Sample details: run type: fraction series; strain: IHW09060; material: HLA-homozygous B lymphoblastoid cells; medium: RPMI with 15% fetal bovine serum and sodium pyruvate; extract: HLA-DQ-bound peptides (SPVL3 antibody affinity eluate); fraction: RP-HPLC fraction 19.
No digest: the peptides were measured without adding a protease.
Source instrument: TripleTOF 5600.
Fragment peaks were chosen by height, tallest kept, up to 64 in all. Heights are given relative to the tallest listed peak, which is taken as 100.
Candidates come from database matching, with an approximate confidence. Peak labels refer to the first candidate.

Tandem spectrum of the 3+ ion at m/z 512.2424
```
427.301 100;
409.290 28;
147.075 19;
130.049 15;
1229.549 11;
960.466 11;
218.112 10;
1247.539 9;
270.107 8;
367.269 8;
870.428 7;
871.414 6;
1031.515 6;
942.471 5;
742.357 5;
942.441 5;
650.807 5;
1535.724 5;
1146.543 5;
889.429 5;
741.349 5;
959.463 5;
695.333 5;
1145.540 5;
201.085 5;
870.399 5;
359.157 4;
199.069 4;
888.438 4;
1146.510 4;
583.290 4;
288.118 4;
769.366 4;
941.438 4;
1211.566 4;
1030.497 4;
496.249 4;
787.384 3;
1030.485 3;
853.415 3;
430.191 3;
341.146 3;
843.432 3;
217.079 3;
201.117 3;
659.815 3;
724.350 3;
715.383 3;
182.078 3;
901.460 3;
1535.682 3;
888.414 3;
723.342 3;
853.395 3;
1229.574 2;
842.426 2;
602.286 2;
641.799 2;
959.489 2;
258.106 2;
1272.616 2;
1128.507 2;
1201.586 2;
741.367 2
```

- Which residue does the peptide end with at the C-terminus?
  It is glutamine (Q).

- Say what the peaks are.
  147.08 y1 | 218.11 y2 | 787.38 b6 | 888.41 b7 | 959.46 b8 | 1030.50 b9 | 1145.54 b10 | 130.05 y1-17 | 201.09 y2-17 | 1272.62 y12-18 | 496.25 b4-18 | 583.29 b5-18 | 769.37 b6-18 | 870.40 b7-18 | 871.41 b7-17 | 941.44 b8-18 | 942.44 b8-17 | 1128.51 b10-17 | 1229.55 b11-17 | 650.81 b12-17^2+ | 217.08 a2 | 258.11 int. AAD | 270.11 int. ADT-18 | 288.12 int. ADT | 359.16 int. TAAD | 1146.54 b10 M+1

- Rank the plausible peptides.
  EDLRSWTAADTAAQ (99%)

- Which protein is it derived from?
  HLA class I histocompatibility antigen, B alpha chain (HLA-B, P01889), residues 152 to 165 (other genes whose proteins hold it: 2).

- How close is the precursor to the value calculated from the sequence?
  Using the theoretical m/z of 512.2426, one obtains an error of -0.4 ppm.

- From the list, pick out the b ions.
  b6, b7, b8, b9 and b10.

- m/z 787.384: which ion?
  The identity of the m/z 787.384 peak is b6: the first 6 residues (EDLRSW), charge 1+.